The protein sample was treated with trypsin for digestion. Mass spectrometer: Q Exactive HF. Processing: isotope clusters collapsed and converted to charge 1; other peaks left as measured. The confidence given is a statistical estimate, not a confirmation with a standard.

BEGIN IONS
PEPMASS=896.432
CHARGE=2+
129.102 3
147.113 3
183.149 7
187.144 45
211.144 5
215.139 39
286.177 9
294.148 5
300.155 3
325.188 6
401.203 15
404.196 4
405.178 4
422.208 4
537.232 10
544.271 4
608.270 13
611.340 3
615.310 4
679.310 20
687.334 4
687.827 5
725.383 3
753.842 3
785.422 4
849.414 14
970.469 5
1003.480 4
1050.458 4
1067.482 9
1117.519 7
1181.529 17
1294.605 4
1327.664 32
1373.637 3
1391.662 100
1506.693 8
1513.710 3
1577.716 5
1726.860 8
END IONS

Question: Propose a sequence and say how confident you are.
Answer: TLADPLNW[Dioxidation]GLAADQM[Oxidation]K
P(correct): 0.90

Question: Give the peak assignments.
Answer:
147.11	y1+
294.15	y2+
422.21	y3+
537.23	y4+
608.27	y5+
679.31	y6+
849.41	y8+
1067.48	y9+
1181.53	y10+
1294.61	y11+
1391.66	y12+
1506.69	y13+
753.84	y13++
1577.72	y14+
215.14	b2+
286.18	b3+
401.20	b4+
611.34	b6+
725.38	b7+
129.10	y1-H2O+
404.20	y3-H2O+
405.18	y3-NH3+
544.27	y5-CH4SO+
615.31	y6-CH4SO+
1003.48	y9-CH4SO+
1050.46	y9-NH3+
1327.66	y12-CH4SO+
1373.64	y12-H2O+
687.33	y12-H2O++
687.83	y12-NH3++
187.14	a2+
183.15	internal PL-CO
211.14	internal PL
300.16	internal LAD
325.19	internal PLN